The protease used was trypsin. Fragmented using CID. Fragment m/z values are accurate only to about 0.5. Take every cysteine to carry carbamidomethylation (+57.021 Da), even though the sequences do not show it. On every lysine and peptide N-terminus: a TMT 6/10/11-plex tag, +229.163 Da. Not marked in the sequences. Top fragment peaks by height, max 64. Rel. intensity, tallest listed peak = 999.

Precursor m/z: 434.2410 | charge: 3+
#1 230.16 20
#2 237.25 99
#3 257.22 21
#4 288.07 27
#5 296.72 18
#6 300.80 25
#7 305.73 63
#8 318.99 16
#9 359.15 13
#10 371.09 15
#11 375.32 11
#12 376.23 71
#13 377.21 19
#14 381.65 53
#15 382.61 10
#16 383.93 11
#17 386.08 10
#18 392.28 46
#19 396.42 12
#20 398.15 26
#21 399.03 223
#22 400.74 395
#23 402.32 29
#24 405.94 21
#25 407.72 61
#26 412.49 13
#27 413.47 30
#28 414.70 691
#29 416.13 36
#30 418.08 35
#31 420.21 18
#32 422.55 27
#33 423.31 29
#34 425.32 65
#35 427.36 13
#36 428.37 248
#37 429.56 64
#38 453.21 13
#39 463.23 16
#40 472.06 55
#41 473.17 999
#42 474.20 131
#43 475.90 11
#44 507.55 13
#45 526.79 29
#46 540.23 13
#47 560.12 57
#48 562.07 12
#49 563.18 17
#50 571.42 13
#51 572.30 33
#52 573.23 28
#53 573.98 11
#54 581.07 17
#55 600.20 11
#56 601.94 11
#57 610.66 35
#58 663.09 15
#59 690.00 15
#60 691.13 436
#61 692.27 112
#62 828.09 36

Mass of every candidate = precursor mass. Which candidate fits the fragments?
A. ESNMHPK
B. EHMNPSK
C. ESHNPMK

Option A: ESNMHPK. Matches (b and y ions) = 14 for A, 6 for B and 7 for C.

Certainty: 0.99
Matched peaks: y1 = 376.23, y2 = 473.17, y2^2+ = 237.25, b3 = 560.12, b4 = 691.13, b5^2+ = 414.70, a2 = 418.08, y1 iso1 = 377.21, y2 iso1 = 474.20, b4 iso1 = 692.27